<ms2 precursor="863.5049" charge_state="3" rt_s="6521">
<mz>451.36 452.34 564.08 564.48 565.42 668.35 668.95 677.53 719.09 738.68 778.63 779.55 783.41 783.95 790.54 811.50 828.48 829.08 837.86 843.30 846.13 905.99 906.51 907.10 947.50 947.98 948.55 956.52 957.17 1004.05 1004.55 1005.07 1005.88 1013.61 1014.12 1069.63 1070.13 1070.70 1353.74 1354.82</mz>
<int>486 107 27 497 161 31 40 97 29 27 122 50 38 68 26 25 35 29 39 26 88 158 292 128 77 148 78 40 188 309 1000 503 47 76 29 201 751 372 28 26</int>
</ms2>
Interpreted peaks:
451.36  y1
564.48  y2
677.53  y3
778.63  y4
1353.74  b10
905.99  b14++
956.52  b15++
1069.63  b17++
668.35  b10-H2O++
719.09  b11-H2O++
783.41  b12-H2O++
947.50  b15-H2O++
1004.05  b16-H2O++
452.34  y1 isotope
565.42  y2 isotope
779.55  y4 isotope
1354.82  b10 isotope
First choice: [TMTpro]-EGVTAYLTTLTEQVTLIK[TMTpro]
P(correct): 0.90
Monoisotopic mass: 2587.4970 Da
Backbone bonds with an ion: 5 of 17
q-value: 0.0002
Organism: Streptomyces formicae
Precursor neutral mass: 2587.493 Da
Order not shown by the fragments: E1-L10, T11-V14

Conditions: The biological source of the sample is Streptomyces formicae. Recorded for this sample: material: whole-cell biomass; medium: SFM agar; time: 5 days growth. Digestion was done with trypsin. Mass spectrometer: Orbitrap Eclipse. Fragmentation method: CID. Fragment m/z values are accurate only to about 0.5.